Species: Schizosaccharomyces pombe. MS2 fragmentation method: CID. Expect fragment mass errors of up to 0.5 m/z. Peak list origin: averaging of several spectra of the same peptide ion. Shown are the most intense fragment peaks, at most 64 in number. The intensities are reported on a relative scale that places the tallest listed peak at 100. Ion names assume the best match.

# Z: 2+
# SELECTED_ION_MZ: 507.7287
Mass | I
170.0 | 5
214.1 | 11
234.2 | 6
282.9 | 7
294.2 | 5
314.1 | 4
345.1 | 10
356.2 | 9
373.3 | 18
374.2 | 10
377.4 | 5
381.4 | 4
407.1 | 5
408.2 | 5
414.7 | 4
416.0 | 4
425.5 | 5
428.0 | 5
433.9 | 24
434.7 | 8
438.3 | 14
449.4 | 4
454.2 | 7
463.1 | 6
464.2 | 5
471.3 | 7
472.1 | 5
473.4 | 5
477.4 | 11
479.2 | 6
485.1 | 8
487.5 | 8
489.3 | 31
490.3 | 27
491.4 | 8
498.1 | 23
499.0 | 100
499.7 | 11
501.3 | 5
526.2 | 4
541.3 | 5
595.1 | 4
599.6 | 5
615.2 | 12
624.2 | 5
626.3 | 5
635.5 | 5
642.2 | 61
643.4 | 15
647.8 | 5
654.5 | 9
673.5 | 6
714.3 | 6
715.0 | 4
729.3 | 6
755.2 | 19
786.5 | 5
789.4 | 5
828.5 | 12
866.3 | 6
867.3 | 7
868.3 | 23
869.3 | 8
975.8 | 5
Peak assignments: y2 = 234.2, y3 = 381.4, y4 = 541.3, y5 = 642.2, y6 = 828.5, b2 = 373.3, b6 = 868.3, b2-NH3 = 356.2, a2 = 345.1, precursor-H2O++ = 499.0, precursor-NH3++ = 499.7, b6 13C = 869.3
Candidate: WWTC(+57.02)FSK
Conf.: 0.99
Monoisotopic mass: 1013.4429 Da | Backbone bonds with an ion: 6 of 6 | Source protein: Actin-related protein 2/3 complex subunit 3 (arc3, Q9Y7J4) | Location: 160-166 | Species: Schizosaccharomyces pombe | Order taken from the database: none